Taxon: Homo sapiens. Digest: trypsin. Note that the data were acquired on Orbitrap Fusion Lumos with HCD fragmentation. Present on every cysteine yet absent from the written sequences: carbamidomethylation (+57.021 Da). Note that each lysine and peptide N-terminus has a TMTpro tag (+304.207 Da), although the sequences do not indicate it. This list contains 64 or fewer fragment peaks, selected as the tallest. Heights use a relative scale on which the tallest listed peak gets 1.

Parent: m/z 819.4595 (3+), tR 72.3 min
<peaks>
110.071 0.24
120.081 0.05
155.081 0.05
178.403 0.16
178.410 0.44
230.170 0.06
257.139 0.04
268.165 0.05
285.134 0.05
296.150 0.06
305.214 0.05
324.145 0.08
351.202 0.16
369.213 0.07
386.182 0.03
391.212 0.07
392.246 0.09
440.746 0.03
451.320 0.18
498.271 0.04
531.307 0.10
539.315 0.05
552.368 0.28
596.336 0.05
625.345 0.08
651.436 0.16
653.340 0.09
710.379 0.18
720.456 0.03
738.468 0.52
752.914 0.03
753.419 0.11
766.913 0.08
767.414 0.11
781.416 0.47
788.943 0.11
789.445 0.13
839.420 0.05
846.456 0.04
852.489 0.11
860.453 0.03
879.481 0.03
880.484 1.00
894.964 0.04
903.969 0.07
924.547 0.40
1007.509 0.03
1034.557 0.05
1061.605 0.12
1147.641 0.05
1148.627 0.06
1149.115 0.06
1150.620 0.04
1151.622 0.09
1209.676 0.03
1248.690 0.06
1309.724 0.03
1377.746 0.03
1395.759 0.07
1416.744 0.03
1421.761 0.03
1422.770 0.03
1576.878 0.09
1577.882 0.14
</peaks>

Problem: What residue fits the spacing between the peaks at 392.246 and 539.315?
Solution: Observed difference: 147.069. Matching residue: phenylalanine (F). Residue mass: 147.068.

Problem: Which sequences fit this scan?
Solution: SFGNAVPGLTFHWSVTK 99%

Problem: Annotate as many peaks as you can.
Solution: 880.48 b6 | 738.47 y4 | 781.42 b5 | 924.55 y5 | 552.37 y2 | 110.07 Imm-H | 710.38 b4 | 451.32 y1 | 651.44 y3 | 1577.88 y11 iso1 | 789.45 y11 2+ iso1 | 1061.61 y6 | 788.94 y11 2+ | 753.42 a5 | 767.41 b12 2+ iso1 | 852.49 a6 | 531.31 y6 2+ | 653.34 PGLTFH internal | 392.25 b1 | 1576.88 y11 | 766.91 b12 2+ | 324.15 HW internal | 369.21 PGLT internal | 1395.76 b11 | 296.15 HW-CO internal | 1248.69 b10 | 1147.64 b9 | 539.32 b2 | 305.21 intact tag | 1034.56 b8 | 268.17 AVP internal | 120.08 Imm-F | 596.34 b3 | 285.13 FH internal | 155.08 PG internal | 257.14 FH-CO internal | 720.46 y4-H2O | 1377.75 b11-H2O | 386.18 TFH internal | 1309.72 y8

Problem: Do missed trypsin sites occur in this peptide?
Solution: No missed sites.

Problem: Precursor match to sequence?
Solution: The calculated m/z comes out at 819.4576, for an error of +2.3 ppm.

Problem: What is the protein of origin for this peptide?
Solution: Nuclear pore membrane glycoprotein 210 (NUP210, Q8TEM1), residues 1200 to 1216.

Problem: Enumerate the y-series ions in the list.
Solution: y1, y2, y3, y4, y5, y6, y8 and y11.